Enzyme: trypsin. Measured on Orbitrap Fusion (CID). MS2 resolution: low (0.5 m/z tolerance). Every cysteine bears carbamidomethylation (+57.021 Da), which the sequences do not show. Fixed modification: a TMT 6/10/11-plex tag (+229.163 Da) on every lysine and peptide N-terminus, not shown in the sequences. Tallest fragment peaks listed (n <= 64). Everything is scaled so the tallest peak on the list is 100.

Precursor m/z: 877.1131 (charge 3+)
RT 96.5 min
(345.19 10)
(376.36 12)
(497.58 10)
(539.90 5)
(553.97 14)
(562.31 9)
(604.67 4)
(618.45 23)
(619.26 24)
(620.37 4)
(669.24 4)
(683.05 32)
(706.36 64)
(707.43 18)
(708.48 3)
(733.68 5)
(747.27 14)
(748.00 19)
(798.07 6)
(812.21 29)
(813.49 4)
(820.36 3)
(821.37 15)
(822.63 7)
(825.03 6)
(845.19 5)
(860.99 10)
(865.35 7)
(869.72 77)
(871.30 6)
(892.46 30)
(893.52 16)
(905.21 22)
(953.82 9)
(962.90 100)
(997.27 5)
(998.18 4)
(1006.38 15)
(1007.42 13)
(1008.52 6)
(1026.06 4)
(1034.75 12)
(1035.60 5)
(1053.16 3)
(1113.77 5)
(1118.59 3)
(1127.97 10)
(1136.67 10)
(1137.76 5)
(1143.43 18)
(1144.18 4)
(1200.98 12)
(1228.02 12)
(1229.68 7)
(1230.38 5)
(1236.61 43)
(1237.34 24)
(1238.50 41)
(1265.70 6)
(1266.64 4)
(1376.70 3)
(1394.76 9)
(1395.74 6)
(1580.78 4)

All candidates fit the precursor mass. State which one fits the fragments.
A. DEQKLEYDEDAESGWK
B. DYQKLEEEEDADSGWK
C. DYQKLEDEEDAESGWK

B, namely DYQKLEEEEDADSGWK.

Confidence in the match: secure, 99%
Assigned peaks: 376.36 -> y1; 562.31 -> y2; 706.36 -> y4; 821.37 -> y5; 892.46 -> y6; 1007.42 -> y7; 1143.43 -> y15^2; 345.19 -> b1; 497.58 -> b4^2; 553.97 -> b5^2; 618.45 -> b6^2; 683.05 -> b7^2; 747.27 -> b8^2; 812.21 -> b9^2; 869.72 -> b10^2; 905.21 -> b11^2; 962.90 -> b12^2; 1006.38 -> b13^2; 1034.75 -> b14^2; 1127.97 -> b15^2; 619.26 -> y3 or b3-NH3; 707.43 -> y4 iso1; 893.52 -> y6 iso1; 1008.52 -> y7 iso1